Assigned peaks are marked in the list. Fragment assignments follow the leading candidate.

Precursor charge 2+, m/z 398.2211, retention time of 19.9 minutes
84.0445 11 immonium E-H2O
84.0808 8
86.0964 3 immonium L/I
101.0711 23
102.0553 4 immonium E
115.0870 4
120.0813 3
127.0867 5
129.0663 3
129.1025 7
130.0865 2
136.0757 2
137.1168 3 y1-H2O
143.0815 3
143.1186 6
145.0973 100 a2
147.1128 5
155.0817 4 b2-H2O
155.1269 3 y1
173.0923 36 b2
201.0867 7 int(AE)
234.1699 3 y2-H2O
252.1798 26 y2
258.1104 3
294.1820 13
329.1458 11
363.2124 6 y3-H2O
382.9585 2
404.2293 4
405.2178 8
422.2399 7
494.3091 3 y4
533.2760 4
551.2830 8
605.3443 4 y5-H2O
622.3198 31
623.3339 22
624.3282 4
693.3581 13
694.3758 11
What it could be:
#1 TAEIEPK[+8.0142]	99%
Molecular formula: C28[13C]6H58N6[15N]2O13; Monoisotopic mass: 794.4265 Da; Share of listed intensity explained: 50%; Bonds covered: 4 of 6; Organism: Homo sapiens; Neutral mass: 794.428 Da; Order taken from the database: T1-A2, I4-E5

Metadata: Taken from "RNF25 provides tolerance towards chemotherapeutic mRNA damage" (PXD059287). Source species: Homo sapiens. Cleavage enzyme: trypsin. Which instrument and fragmentation? Q Exactive Plus and HCD.